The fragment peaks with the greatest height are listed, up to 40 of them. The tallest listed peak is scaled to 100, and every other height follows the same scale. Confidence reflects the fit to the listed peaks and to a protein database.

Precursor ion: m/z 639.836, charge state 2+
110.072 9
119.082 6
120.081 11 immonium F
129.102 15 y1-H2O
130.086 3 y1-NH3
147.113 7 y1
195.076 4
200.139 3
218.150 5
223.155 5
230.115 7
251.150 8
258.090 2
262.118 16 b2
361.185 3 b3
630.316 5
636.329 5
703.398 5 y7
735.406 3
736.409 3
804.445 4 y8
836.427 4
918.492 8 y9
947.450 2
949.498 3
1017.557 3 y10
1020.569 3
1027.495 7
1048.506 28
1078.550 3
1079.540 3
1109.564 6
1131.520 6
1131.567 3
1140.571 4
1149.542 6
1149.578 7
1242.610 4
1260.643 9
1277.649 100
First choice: FNVNTGGTLVEK (0.90)
Theoretical neutral mass: 1277.6616 Da
Explained intensity: 22%
Bond coverage: 5 of 11
Precursor neutral mass: 1277.657 Da

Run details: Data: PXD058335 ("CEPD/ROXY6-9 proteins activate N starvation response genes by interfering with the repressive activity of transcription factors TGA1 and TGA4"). The sample was taken from Arabidopsis thaliana. Sample conditions: strain: Col-0; material: root; treatment: biotin 150 µM, 1 h; extract: streptavidin pull-down of biotinylated proteins. Digestion protease: trypsin. Measured on Q Exactive HF. Fragments with a clear isotope pattern were recalculated as singly charged ions.